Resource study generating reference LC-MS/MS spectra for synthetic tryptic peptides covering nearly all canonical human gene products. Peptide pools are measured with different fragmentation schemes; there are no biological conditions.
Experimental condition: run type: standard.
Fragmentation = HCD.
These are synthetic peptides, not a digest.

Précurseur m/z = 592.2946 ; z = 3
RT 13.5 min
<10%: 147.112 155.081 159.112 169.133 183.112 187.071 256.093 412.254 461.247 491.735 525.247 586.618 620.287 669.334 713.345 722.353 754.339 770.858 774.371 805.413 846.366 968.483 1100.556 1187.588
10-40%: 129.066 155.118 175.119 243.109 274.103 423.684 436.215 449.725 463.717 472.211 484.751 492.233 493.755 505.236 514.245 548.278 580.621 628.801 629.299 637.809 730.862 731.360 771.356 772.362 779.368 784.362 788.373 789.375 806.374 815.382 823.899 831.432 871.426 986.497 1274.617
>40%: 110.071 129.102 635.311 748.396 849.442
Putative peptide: KADSVSSNHTLSSNATR - very strong
Mods: none
Molecular formula: C70H119N25O29
Precursor error: +0.8 ppm
Explained intensity: 65%
Backbone bonds with an ion: 13 of 16
Neutral mass: 1773.862 Da
Residues whose order the peaks leave open: S4-V5, N14-T16
Annotation: 748.396 -> y7 | 849.442 -> y8 | 635.311 -> y6 | 110.071 -> imm H | 175.119 -> y1 | 789.375 -> b8 | 548.278 -> y5 | 629.299 -> y12-NH3^2 | 986.497 -> y9 | 823.899 -> y16^2 | 815.382 -> y16-NH3^2 | 484.751 -> y9-H2O^2 | 463.717 -> b9^2 | 731.360 -> y7-NH3 | 1274.617 -> y12 | 505.236 -> b10-H2O^2 | 771.356 -> b8-H2O | 274.103 -> int ADS | 514.245 -> b10^2 | 637.809 -> y12^2 | 788.373 -> y15^2 | 831.432 -> y8-H2O | 628.801 -> y12-H2O^2 | 493.755 -> y9^2 | 779.368 -> y15-H2O^2 | 730.862 -> y14^2 | 722.353 -> y14-NH3^2 | 968.483 -> y9-H2O | 183.112 -> b2-NH3 | 187.071 -> int AD | 586.618 -> p-NH3^3 | 1100.556 -> y10 | 256.093 -> int ADS-H2O | 1187.588 -> y11 | 461.247 -> y4